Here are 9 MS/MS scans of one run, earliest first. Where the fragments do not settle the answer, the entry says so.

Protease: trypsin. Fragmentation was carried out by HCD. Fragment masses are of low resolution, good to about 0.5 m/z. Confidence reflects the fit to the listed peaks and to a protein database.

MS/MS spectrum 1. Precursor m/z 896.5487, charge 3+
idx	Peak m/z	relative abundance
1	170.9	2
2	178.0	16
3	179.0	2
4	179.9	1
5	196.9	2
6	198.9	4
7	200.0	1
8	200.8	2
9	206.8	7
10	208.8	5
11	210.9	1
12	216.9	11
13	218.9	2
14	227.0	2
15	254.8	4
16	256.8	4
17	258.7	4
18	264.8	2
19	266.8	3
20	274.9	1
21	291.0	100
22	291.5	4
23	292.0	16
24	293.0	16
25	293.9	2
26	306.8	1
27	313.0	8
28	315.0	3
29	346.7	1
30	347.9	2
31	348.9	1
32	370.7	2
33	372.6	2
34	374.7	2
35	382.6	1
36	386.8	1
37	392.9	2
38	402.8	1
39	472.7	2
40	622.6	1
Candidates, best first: no peptide assigned

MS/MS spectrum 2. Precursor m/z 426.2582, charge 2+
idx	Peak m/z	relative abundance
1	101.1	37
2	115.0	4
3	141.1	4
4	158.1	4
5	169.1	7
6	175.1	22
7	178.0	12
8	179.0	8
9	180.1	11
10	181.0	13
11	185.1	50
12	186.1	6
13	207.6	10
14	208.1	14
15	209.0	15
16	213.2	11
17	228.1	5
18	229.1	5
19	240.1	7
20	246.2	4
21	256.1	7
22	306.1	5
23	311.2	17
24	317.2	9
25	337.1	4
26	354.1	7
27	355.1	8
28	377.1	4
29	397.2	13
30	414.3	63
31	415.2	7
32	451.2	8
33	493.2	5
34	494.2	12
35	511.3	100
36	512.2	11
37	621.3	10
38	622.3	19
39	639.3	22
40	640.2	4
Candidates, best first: {"LVQPPAAR": 0.98}
Mods: none | Elemental formula: C38H66N12O10 | Calculated monoisotopic mass: 850.5025 Da | Mass error: -0.7 ppm | Bond coverage: 6 of 7
Fragment matches: 175.1 y1, 246.2 y2, 317.2 y3, 414.3 y4, 208.1 y4^2, 511.3 y5, 256.1 y5^2, 639.3 y6, 213.2 b2, 158.1 y1-17, 228.1 y2-18, 397.2 y4-17, 493.2 y5-18, 494.2 y5-17, 621.3 y6-18, 622.3 y6-17, 185.1 a2, 415.2 y4 iso1, 512.2 y5 iso1, 640.2 y6 iso1

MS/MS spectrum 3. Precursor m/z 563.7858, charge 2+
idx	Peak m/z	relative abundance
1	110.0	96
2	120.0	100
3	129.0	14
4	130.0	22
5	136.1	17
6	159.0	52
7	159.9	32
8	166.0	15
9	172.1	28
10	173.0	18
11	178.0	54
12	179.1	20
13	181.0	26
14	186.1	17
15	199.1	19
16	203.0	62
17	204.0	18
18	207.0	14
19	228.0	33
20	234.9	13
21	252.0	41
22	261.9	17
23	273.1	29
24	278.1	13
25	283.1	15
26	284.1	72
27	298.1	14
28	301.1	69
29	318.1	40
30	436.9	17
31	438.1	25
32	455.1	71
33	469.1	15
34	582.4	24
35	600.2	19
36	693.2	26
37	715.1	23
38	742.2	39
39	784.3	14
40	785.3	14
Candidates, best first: not identified

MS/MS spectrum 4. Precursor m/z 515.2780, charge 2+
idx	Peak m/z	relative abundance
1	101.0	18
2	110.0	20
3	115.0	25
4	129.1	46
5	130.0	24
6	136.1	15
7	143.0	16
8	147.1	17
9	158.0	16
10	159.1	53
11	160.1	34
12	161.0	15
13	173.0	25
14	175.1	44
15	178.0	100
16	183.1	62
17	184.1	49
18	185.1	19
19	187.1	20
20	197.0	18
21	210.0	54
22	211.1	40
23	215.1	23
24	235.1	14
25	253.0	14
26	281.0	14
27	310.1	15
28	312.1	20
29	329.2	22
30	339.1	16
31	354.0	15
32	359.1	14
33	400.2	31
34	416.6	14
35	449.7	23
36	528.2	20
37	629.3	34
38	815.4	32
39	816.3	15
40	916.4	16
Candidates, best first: {"ITWTQAPGR": 0.99}
Mods: none | Elemental formula: C46H72N14O13 | Calculated monoisotopic mass: 1028.5403 Da | Mass error: +1.1 ppm | Bond coverage: 7 of 8
Fragment matches: 175.1 y1, 329.2 y3, 400.2 y4, 528.2 y5, 629.3 y6, 815.4 y7, 916.4 y8, 215.1 b2, 158.0 y1-17, 312.1 y3-17, 449.7 y8-18^2, 197.0 b2-18, 187.1 a2, 159.1 immonium W, 816.3 y7 iso1

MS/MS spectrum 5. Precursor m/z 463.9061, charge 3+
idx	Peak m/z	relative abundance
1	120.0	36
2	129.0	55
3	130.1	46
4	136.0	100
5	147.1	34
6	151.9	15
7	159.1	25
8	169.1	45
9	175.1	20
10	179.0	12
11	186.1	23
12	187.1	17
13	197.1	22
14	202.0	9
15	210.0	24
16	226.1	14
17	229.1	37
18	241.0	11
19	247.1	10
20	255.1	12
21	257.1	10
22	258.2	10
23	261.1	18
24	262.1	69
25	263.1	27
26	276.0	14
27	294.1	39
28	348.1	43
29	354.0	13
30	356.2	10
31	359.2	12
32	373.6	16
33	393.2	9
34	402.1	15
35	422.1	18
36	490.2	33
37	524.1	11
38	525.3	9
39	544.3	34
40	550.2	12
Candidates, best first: {"YKVEYYPVSGGK": 0.85, "something else": 0.15}
Mods: none | Elemental formula: C66H96N14O19 | Calculated monoisotopic mass: 1388.6976 Da | Mass error: -0.8 ppm | Bond coverage: 5 of 11
Fragment matches: 147.1 y1, 261.1 y3, 348.1 y4, 544.3 y6, 354.0 y7^2, 129.0 y1-18, 186.1 y2-18, 136.0 immonium Y

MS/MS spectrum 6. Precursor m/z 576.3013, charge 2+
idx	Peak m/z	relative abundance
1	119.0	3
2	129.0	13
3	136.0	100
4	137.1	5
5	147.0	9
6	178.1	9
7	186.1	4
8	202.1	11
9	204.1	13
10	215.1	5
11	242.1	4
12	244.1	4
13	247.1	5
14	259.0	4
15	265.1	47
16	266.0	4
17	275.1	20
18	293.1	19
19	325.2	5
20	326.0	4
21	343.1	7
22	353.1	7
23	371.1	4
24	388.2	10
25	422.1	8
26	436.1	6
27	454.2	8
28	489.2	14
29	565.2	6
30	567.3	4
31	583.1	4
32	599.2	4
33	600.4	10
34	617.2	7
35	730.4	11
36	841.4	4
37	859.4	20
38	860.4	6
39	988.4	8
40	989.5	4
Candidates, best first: {"YEELQTLAGK": 0.98}
Mods: none | Elemental formula: C51H82N12O18 | Calculated monoisotopic mass: 1150.5870 Da | Mass error: +0.9 ppm | Bond coverage: 8 of 9
Fragment matches: 147.0 y1, 204.1 y2, 275.1 y3, 388.2 y4, 489.2 y5, 617.2 y6, 730.4 y7, 859.4 y8, 293.1 b2, 422.1 b3, 129.0 y1-18, 186.1 y2-18, 371.1 y4-17, 599.2 y6-18, 841.4 y8-18, 265.1 a2, 988.4 y9 or b9-17, 567.3 p-18^2

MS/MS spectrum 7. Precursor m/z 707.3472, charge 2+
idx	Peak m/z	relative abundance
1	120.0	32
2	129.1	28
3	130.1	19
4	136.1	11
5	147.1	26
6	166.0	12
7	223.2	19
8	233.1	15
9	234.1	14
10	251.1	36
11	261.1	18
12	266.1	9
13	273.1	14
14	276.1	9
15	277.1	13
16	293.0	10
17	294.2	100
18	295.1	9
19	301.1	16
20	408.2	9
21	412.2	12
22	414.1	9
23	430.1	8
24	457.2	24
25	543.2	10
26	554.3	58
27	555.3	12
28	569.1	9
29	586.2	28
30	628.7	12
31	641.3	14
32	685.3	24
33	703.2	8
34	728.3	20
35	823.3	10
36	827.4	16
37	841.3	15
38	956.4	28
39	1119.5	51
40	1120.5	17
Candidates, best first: {"MYAQFWRHFK": 0.85, "something else": 0.15}
Mods: none | Elemental formula: C69H92N18O13S | Calculated monoisotopic mass: 1412.6812 Da | Mass error: -1.0 ppm | Bond coverage: 5 of 9
Fragment matches: 147.1 y1, 294.2 y2, 1119.5 y8, 295.1 b2, 641.3 b5, 827.4 b6, 129.1 y1-18, 276.1 y2-18, 414.1 y3-17, 277.1 b2-18 or y2-17, 120.0 immonium F, 136.1 immonium Y

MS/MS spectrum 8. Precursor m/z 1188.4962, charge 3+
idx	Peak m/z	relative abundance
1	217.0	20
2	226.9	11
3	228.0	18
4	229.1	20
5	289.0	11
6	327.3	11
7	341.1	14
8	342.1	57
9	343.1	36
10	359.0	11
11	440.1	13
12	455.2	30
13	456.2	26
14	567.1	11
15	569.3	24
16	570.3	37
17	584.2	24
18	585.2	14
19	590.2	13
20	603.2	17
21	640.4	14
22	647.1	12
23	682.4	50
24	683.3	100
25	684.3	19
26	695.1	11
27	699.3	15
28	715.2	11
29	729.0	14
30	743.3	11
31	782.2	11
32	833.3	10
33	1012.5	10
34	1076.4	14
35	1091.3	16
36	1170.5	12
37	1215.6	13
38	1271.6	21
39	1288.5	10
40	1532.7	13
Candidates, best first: unknown

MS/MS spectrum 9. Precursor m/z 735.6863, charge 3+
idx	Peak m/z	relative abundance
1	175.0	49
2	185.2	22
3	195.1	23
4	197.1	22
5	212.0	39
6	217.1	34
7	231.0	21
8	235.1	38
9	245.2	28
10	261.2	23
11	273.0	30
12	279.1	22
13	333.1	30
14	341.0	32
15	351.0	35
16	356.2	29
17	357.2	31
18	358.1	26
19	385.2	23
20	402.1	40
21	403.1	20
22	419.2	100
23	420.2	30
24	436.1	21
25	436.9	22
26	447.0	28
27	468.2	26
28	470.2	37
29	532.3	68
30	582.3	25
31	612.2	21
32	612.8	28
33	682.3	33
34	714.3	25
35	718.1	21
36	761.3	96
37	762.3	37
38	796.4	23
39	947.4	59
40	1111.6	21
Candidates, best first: not identified